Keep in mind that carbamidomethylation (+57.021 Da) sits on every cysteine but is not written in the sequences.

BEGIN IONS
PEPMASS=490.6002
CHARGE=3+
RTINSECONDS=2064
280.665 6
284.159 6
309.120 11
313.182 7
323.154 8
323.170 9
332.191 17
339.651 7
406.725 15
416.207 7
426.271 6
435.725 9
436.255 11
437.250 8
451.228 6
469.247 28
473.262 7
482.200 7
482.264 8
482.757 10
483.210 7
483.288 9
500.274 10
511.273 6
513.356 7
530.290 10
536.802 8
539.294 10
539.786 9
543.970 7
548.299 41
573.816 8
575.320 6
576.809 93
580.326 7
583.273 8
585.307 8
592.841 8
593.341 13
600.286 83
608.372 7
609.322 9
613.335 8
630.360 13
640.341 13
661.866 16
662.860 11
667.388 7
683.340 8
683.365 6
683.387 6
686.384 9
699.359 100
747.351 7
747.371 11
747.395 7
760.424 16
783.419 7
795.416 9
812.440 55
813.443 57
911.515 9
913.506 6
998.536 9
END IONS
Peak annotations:
332.191  y3
469.247  y4
600.286  y5
699.359  y6
812.440  y7
406.725  y7^2
911.515  y8
998.536  y9
548.299  y10^2
576.809  y11^2
661.866  y13^2
583.273  y5-NH3
795.416  y7-NH3
539.294  y10-H2O^2
539.786  y10-NH3^2
640.341  b7-H2O
284.159  int. PSV
813.443  y7+i
Proposed peptide: FGIGPSVLVMHQGK
Match confidence: 99%
Alternatives: none close
Modifications: none; Elemental formula: C67H108N18O17S; Error: -4.9 ppm; Intensity explained: 60%; Bonds covered: 10 of 13; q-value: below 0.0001; Protein match: Transporter (NU08_0749, A0A444W2H7); Location: 146-159; Residues the ladder does not order: G2-I3, Q12-K14

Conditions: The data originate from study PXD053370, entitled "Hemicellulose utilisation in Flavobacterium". Organism: Flavobacterium sp. F52. Protein cleavage by trypsin. Which instrument? Orbitrap Fusion.